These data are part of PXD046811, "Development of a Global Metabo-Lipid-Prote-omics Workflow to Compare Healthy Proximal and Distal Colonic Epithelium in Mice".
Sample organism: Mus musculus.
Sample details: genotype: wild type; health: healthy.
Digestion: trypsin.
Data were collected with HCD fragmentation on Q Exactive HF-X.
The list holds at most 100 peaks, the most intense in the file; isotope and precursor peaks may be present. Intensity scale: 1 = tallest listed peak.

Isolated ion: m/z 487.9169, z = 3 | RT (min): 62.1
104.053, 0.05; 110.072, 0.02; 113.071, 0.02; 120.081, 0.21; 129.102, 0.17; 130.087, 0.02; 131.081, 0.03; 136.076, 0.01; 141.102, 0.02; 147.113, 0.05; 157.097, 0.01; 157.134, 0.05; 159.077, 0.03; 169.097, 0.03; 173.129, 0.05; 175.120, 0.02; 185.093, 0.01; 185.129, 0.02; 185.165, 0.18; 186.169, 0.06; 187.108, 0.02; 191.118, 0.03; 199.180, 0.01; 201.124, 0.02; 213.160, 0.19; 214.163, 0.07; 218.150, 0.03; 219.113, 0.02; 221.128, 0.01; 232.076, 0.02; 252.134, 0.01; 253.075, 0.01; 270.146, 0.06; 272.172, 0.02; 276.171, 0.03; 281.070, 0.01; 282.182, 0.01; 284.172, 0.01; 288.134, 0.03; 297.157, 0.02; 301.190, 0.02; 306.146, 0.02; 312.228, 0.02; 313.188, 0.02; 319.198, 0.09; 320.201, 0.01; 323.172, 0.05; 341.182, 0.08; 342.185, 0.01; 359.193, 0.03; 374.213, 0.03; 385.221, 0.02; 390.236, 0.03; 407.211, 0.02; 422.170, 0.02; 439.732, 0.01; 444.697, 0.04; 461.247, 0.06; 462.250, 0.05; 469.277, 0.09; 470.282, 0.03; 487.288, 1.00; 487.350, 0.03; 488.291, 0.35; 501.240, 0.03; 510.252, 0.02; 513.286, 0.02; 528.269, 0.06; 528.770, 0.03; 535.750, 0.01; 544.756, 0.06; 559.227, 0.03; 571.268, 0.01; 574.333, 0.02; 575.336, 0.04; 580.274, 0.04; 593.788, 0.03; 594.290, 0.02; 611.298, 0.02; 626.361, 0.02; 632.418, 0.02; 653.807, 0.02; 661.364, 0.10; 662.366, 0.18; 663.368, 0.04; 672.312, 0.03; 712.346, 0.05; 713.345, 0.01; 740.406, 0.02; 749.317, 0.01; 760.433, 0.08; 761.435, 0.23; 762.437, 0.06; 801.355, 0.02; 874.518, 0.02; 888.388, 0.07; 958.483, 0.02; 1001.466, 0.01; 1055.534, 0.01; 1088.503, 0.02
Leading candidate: FKMPSMNIQTHK
Reliability: 99%
Elemental formula: C64H104N18O17S2 | Monoisotopic mass: 1460.7268 Da | Precursor error: +1.4 ppm | Backbone bonds with an ion: 9 of 11 | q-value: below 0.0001 | Protein: AHNAK nucleoprotein (Ahnak, E9Q616) | Taxon: Mus musculus | Neutral mass: 1460.729 Da
Assigned peaks: 104.053 [imm M] | 110.072 [imm H] | 120.081 [imm F] | 129.102 [y1-H2O] | 130.087 [y1-NH3] | 147.113 [y1] | 276.171 [b2] | 284.172 [y2] | 385.221 [y3] | 407.211 [b3] | 513.286 [y4] | 528.269 [y9++] | 528.770 [y9++ isotope] | 593.788 [y10++] | 594.290 [y10++ isotope] | 626.361 [y5] | 740.406 [y6] | 958.483 [y8] | 1055.534 [y9]
Probable co-eluting peptide: VLVSLSAAGR, charge 2, m/z 486.80; its peaks: 175.120 [y1] | 213.160 [b2] | 312.228 [b3] | 374.213 [y4] | 461.247 [y5] | 574.333 [y6] | 661.364 [y7] | 760.433 [y8]